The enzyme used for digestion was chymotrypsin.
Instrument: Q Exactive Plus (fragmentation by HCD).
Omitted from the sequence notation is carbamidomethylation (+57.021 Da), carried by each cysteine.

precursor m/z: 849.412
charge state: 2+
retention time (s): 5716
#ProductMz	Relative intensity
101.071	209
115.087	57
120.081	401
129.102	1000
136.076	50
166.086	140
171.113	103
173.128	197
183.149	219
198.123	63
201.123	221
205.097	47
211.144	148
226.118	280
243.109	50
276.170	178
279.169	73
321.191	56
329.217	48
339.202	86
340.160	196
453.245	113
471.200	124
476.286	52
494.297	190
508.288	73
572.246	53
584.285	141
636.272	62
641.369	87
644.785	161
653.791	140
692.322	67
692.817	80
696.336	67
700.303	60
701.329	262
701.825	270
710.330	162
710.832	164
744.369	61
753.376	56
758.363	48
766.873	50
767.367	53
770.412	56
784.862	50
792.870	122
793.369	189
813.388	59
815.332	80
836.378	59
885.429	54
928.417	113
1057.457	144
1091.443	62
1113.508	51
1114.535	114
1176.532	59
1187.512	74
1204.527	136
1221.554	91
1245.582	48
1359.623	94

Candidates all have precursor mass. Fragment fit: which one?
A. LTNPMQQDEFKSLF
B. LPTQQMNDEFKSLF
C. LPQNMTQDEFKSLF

Option C, LPQNMTQDEFKSLF.

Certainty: confident
Peak identities: Imm-Q = 101.071, Imm-F = 120.081, y1 = 166.086, int. SL-CO = 173.128, a2 = 183.149, int. PQ-CO = 198.123, int. SL = 201.123, b2 = 211.144, int. PQ = 226.118, int. QN = 243.109, int. FK = 276.170, y2 = 279.169, b3-H2O = 321.191, int. KSL = 329.217, b3 = 339.202, int. PQN = 340.160, b4 = 453.245, int. PQNM = 471.200, y4-H2O = 476.286, y4 = 494.297, int. PQNMT = 572.246, b5 = 584.285, y5 = 641.369, int. PQNMTQ = 700.303, b12-H2O++ = 701.329, b12-H2O++ isotope = 701.825, b12++ = 710.330, b12++ isotope = 710.832, y6-NH3 = 753.376, b13-NH3++ = 758.363, b13++ = 766.873, y6 = 770.412, y13++ = 792.870, y13++ isotope = 793.369, b7 = 813.388, y7 = 885.429, b8 = 928.417, b9 = 1057.457, y9 = 1114.535, a10 = 1176.532, b10-NH3 = 1187.512, b10 = 1204.527, y10 = 1245.582, y11 = 1359.623